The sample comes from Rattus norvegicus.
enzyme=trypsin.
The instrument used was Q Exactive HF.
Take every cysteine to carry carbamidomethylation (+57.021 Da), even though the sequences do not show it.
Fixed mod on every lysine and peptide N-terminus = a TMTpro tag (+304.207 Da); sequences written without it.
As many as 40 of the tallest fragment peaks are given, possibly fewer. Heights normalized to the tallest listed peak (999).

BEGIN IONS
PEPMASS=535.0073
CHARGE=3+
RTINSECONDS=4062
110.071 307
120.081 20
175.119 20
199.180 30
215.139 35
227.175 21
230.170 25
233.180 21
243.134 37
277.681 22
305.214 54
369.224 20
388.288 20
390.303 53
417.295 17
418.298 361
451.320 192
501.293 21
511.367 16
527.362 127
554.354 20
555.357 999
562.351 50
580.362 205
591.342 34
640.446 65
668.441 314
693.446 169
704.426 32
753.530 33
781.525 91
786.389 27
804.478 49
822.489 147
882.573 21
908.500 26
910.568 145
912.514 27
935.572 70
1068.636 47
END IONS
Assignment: IHLLELEK
Probability correct: 50%
Could also be: LHIIELEK, 50%
Neutral mass: 1602.000 Da
Fragment matches (best match):
451.320  y1
580.362  y2
693.446  y3
822.489  y4
935.572  y5
418.298  b1
555.357  b2
668.441  b3
781.525  b4
910.568  b5
562.351  y2-H2O
804.478  y4-H2O
390.303  a1
527.362  a2
640.446  a3
753.530  a4
882.573  a5
199.180  int(LL-CO)
215.139  int(LE-CO)
227.175  int(LL)
243.134  int(LE)
110.071  H immonium
305.214  tag ion